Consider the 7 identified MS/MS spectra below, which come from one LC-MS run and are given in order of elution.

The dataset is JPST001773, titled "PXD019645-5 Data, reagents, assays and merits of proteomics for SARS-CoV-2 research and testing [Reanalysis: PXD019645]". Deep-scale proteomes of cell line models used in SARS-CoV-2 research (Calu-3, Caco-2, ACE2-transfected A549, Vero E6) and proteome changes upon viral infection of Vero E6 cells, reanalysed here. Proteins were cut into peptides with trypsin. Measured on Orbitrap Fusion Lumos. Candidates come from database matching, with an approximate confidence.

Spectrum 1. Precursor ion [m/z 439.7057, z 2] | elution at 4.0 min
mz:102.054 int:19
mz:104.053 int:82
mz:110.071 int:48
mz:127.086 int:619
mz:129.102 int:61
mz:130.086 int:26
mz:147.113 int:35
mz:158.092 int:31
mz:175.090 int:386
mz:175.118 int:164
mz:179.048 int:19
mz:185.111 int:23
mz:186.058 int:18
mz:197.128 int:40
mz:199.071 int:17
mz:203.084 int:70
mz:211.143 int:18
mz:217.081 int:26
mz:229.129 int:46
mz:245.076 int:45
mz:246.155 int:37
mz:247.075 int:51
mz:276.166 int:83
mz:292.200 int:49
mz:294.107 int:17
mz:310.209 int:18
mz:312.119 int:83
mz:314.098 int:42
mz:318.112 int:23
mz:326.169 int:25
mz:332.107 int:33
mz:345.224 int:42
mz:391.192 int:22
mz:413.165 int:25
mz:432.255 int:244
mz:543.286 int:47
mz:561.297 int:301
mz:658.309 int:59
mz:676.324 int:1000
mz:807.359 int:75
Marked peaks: y1 (175.118) | y2 (246.155) | y3 (345.224) | y4 (432.255) | y5 (561.297) | y6 (676.324) | y7 (807.359) | b2 (203.084) | b3 (318.112) | y1-NH3 (158.092) | y2-NH3 (229.129) | y5-H2O (543.286) | y6-H2O (658.309) | a2 (175.090) | internal ES-H2O (199.071) | internal ES (217.081) | internal DE (245.076) | internal MD (247.075) | internal DES-H2O (314.098) | internal DES (332.107) | E immonium (102.054) | M immonium (104.053)
Sequence: AMDESVAR
Est. probability: 99%
Lower-ranked matches: none close
Error: +0.5 ppm; Explained intensity: 70%

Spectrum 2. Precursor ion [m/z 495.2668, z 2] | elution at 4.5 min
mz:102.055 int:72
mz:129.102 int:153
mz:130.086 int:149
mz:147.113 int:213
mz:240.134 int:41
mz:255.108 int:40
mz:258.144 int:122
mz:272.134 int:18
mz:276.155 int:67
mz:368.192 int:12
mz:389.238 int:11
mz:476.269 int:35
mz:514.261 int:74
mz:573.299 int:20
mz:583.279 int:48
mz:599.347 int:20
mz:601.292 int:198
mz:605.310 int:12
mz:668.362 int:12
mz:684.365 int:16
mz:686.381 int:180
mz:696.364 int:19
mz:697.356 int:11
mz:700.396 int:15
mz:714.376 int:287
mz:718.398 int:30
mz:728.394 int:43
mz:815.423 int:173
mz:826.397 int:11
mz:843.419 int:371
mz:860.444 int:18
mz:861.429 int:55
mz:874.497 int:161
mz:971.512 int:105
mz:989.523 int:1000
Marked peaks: y1 (147.113) | y2 (276.155) | y3 (389.238) | y4 (476.269) | y5 (605.310) | y6 (718.398) | y7 (874.497) | b2 (272.134) | b4 (514.261) | b5 (601.292) | b6 (714.376) | b7 (843.419) | y1-H2O (129.102) | y1-NH3 (130.086) | y2-H2O (258.144) | b2-NH3 (255.108) | b3-NH3 (368.192) | b5-H2O (583.279) | b6-H2O (696.364) | b6-NH3 (697.356) | b7-NH3 (826.397) | a5 (573.299) | a6 (686.381) | a7 (815.423) | p (989.523) | E immonium (102.055)
Sequence: DRIESLEK
Est. probability: 99%
Lower-ranked matches: none close
Error: +0.1 ppm; Explained intensity: 91%

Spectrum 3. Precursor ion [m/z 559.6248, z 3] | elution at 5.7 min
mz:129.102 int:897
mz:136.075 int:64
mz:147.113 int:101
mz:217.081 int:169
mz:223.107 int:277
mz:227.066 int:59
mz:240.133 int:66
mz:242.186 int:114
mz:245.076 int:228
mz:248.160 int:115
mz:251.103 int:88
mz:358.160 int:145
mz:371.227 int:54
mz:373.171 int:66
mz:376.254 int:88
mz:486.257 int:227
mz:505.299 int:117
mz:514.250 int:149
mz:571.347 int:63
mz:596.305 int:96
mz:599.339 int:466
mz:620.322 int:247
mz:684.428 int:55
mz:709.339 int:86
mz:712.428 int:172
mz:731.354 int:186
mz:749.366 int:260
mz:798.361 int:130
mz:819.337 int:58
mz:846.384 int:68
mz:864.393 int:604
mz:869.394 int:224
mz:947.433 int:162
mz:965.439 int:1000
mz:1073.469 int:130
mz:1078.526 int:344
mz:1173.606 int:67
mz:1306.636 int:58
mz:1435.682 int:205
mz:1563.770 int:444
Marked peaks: y1 (147.113) | y2 (248.160) | y3 (376.254) | y4 (505.299) | y5 (620.322) | y6 (749.366) | y7 (864.393) | y8 (965.439) | y9 (1078.526) | y10++ (596.305) | y11 (1306.636) | y12 (1435.682) | y13 (1563.770) | b2 (242.186) | b3 (371.227) | b4 (486.257) | b5 (599.339) | b6 (712.428) | y1-H2O (129.102) | y6-H2O (731.354) | y7-H2O (846.384) | y8-H2O (947.433) | y10-H2O (1173.606) | y12-H2O++ (709.339) | a5 (571.347) | a6 (684.428) | internal TD (217.081) | internal ED-H2O (227.066) | internal ED (245.076) | internal EDI (358.160) | internal KED (373.171)
Sequence: IKEDILTDEDEKTK
Est. probability: 99%
Lower-ranked matches: none close
Error: +0.6 ppm; Explained intensity: 85%

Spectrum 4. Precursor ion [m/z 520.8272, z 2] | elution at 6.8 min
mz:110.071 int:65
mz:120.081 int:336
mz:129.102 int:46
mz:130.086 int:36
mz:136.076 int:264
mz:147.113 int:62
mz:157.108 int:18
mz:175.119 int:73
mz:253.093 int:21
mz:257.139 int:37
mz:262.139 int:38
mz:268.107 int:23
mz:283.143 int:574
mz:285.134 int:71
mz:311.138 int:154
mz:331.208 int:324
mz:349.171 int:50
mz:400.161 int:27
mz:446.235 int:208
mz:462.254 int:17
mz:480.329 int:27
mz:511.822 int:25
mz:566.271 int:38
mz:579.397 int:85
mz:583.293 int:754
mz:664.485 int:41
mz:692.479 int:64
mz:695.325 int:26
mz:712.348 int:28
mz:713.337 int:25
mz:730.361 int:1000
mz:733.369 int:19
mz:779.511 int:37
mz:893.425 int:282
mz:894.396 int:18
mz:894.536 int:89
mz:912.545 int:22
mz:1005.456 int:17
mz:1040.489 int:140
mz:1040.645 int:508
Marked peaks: y1 (147.113) | y2 (262.139) | y3 (349.171) | y4 (462.254) | b4 (480.329) | b5 (579.397) | b6 (692.479) | b7 (779.511) | b8 (894.536) | y1-H2O (129.102) | y1-NH3 (130.086) | a6 (664.485) | p-H2O++ (511.822) | p (1040.645)
Sequence: RPIIVISDK
Est. probability: 90%
Lower-ranked matches: none close
Error: +0.8 ppm; Explained intensity: 20%

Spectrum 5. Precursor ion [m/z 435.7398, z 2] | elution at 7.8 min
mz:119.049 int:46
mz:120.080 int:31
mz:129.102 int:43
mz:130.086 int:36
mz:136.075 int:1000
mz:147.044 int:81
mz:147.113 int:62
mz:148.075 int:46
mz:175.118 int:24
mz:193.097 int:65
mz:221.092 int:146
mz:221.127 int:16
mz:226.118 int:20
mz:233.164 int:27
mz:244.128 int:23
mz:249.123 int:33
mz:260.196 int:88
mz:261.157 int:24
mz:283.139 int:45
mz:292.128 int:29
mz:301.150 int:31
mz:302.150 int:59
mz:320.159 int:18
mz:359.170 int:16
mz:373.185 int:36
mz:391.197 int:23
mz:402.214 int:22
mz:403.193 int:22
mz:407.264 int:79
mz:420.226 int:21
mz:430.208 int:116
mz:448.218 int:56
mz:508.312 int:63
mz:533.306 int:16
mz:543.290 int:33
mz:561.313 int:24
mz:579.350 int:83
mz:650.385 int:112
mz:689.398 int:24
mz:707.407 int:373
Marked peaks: y1 (147.113) | y2 (260.196) | y3 (407.264) | y4 (508.312) | y5 (579.350) | y6 (650.385) | y7 (707.407) | b2 (221.092) | b3 (292.128) | y1-H2O (129.102) | y1-NH3 (130.086) | y7-H2O (689.398) | a2 (193.097) | internal TF-CO (221.127) | internal AAT-H2O (226.118) | internal FI-CO (233.164) | internal AAT (244.128) | internal TF (249.123) | internal FI (261.157) | internal GAAT (301.150) | internal ATF-H2O (302.150) | internal ATF (320.159) | internal AATF (391.197) | F immonium (120.080) | Y immonium (136.075)
Sequence: YGAATFIK
Est. probability: 99%
Lower-ranked matches: none close
Error: +0.4 ppm; Explained intensity: 81%

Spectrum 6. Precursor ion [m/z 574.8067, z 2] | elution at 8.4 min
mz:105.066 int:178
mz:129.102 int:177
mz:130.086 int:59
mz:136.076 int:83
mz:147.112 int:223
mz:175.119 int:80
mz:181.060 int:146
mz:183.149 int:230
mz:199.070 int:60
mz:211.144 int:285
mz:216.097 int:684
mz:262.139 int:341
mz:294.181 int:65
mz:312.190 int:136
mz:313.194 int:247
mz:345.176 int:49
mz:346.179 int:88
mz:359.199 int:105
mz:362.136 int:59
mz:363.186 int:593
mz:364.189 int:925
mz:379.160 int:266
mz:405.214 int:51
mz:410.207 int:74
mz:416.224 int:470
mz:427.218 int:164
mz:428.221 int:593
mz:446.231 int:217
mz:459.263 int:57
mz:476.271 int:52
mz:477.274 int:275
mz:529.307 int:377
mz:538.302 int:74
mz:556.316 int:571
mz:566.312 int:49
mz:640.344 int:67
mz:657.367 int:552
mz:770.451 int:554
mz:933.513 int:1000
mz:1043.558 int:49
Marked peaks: y1 (175.119) | y3 (359.199) | y4 (416.224) | y5 (529.307) | y6 (657.367) | y7 (770.451) | y8 (933.513) | b2 (216.097) | b3 (379.160) | y6-NH3 (640.344) | y9-H2O (1043.558) | b2-NH3 (199.070) | b3-NH3 (362.136) | internal QYL (405.214) | Y immonium (136.076)
Sequence: SQYLQLGPSR
Est. probability: 99%
Lower-ranked matches: none close
Error: +0.2 ppm; Explained intensity: 43%

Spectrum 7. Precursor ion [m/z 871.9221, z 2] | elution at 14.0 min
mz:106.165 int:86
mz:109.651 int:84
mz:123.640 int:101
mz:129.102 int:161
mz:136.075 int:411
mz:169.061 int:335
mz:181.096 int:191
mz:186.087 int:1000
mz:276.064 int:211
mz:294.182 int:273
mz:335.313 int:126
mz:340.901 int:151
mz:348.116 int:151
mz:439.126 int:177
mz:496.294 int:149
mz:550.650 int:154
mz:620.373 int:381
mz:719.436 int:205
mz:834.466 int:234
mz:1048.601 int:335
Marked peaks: y2 (294.182) | y6 (620.373) | y7 (719.436) | y8 (834.466) | y10 (1048.601) | b2 (186.087) | y1-H2O (129.102) | b2-NH3 (169.061) | internal C(+57.02)D (276.064) | internal YC(+57.02)D (439.126) | Y immonium (136.075)
Sequence: GQYC(+57.02)DATLDVGGLVFK
Est. probability: 90%
Lower-ranked matches: none close
Error: -2.8 ppm; Explained intensity: 76%